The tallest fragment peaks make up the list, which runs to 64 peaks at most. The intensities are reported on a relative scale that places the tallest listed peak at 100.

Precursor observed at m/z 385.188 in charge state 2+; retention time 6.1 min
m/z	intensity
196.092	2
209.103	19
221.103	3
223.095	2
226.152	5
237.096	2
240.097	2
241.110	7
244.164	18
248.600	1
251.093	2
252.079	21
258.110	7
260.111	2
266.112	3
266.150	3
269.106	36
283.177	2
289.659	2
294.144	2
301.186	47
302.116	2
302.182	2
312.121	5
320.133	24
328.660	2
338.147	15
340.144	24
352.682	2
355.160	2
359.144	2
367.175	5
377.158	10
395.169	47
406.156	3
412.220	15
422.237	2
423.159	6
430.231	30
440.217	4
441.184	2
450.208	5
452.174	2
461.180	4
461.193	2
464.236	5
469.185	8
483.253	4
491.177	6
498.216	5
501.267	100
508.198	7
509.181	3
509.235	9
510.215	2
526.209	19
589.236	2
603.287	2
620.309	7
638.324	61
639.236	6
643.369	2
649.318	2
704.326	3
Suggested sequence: MHAEGPK
Estimated probability: 99%
Modified residues: none | Formula: C32H52N10O10S | Calculated mass: 768.3589 Da | Intensity explained: 78% | Bonds covered: 5 of 6 | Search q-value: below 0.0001 | Protein's organism: Caulobacter vibrioides | Observed mass: 768.361 Da | Order taken from the database: P6-K7
Peak annotations: 209.10 -> int HA; 226.15 -> y2-H2O; 240.10 -> int AEG-H2O; 241.11 -> a2; 244.16 -> y2; 251.09 -> b2-H2O; 258.11 -> int AEG; 269.11 -> b2; 283.18 -> y3-H2O; 301.19 -> y3; 320.13 -> int HAE-H2O; 338.15 -> int HAE; 340.14 -> b3; 355.16 -> int AEGP; 395.17 -> int HAEG; 412.22 -> y4-H2O; 430.23 -> y4; 469.19 -> b4; 483.25 -> y5-H2O; 498.22 -> a5; 501.27 -> y5; 508.20 -> b5-H2O; 526.21 -> b5; 620.31 -> y6-H2O; 638.32 -> y6

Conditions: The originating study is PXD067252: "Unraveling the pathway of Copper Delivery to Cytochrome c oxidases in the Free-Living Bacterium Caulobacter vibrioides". Organism(s): Caulobacter vibrioides NA1000. The sample: strain: NA1000; material: whole cells. For digestion, trypsin was used. Data were collected on timsTOF Pro.